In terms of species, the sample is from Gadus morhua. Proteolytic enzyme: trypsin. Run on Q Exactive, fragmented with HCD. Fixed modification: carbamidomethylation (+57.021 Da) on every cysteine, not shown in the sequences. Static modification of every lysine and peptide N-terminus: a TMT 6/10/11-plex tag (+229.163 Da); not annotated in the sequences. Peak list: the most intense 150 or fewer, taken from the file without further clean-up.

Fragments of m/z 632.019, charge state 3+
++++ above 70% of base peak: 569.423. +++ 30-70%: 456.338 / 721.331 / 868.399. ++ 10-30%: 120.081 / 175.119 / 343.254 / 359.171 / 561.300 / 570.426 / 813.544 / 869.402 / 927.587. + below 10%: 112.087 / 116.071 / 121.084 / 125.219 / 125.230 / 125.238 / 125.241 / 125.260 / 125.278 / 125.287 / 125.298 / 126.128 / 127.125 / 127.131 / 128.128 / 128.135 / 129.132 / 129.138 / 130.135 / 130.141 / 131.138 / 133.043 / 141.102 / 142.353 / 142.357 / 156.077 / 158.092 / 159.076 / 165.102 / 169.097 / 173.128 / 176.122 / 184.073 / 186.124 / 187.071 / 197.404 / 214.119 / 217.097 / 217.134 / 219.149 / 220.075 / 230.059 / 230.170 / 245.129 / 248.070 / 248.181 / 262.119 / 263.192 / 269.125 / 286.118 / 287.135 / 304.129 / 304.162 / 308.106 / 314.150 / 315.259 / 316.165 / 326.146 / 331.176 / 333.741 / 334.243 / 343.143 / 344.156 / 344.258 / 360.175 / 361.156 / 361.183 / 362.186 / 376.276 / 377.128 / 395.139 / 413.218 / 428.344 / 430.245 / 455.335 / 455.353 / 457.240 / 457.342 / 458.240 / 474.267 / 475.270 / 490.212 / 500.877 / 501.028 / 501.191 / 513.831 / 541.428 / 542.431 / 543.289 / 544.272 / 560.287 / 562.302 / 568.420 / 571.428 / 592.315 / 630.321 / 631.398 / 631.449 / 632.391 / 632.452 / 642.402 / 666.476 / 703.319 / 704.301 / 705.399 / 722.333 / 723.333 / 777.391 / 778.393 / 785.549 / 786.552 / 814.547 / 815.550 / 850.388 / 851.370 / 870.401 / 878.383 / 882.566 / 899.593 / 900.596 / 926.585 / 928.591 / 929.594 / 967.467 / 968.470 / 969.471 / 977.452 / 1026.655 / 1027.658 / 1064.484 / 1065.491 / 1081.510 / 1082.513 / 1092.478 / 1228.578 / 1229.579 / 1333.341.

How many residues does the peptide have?
It contains 14 residues.

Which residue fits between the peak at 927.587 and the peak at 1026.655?
Subtraction gives 99.068, which matches the residue mass of valine (V) (99.068).

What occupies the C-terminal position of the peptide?
R, that is, arginine.

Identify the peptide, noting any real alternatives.
LLLPFNVFCSLGER
Confidence: very strong

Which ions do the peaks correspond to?
mz,ion
112.087,R-NH3 immonium
120.081,F immonium
121.084,F immonium isotope
126.128,reporter ion
127.125,reporter ion
127.131,reporter ion
128.128,reporter ion
128.135,reporter ion
129.132,reporter ion
129.138,reporter ion
130.135,reporter ion
130.141,reporter ion
131.138,reporter ion
133.043,C(cam) immonium
158.092,y1-NH3+
159.076,int(GE-CO)
175.119,y1+
176.122,y1+ isotope
186.124,int(NV-CO)
187.071,int(GE)
214.119,int(NV)
217.134,int(PF-CO)
220.075,int(CS-CO)
230.059,int(CS-H2O)
230.170,whole tag
245.129,int(PF)
248.070,int(CS)
262.119,int(FN)
287.135,y2-NH3+
304.162,y2+
308.106,int(FC)
315.259,a1+
343.143,int(CSL-H2O)
343.254,b1+
344.156,y3-NH3+
344.258,b1+ isotope
359.171,int(PFN)
360.175,int(PFN) isotope
361.156,int(CSL)
361.183,y3+
362.186,y3+ isotope
377.128,int(FCS-H2O)
395.139,int(FCS)
428.344,a2+
456.338,b2+
457.240,y4-NH3+
457.342,b2+ isotope
458.240,int(PFNV)
474.267,y4+
475.270,y4+ isotope
541.428,a3+
542.431,a3+ isotope
543.289,y5-H2O+
544.272,y5-NH3+
561.300,y5+
562.302,y5+ isotope
569.423,b3+
570.426,b3+ isotope
571.428,b3+ 2nd isotope
666.476,b4+
703.319,y6-H2O+
704.301,y6-NH3+
721.331,y6+
722.333,y6+ isotope
723.333,y6+ 2nd isotope
785.549,a5+
786.552,a5+ isotope
813.544,b5+
814.547,b5+ isotope
815.550,b5+ 2nd isotope
850.388,y7-H2O+
851.370,y7-NH3+
868.399,y7+
869.402,y7+ isotope
870.401,y7+ 2nd isotope
899.593,a6+
900.596,a6+ isotope
927.587,b6+
928.591,b6+ isotope
929.594,b6+ 2nd isotope
967.467,y8+
968.470,y8+ isotope
969.471,y8+ 2nd isotope
1026.655,b7+
1027.658,b7+ isotope
1064.484,y9-NH3+
1065.491,y9-NH3+ isotope
1081.510,y9+
1082.513,y9+ isotope
1228.578,y10+
1229.579,y10+ isotope

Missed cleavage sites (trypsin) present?
No, none.

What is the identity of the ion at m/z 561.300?
That peak, m/z 561.300, is y5+: the last 5 residues (SLGER), charge 1+.

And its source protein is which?
Flavin-containing monooxygenase (LOC115555723, A0A8C5B5J0), residues 245 to 258.

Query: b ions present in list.
b1, b2, b3, b4, b5, b6 and b7.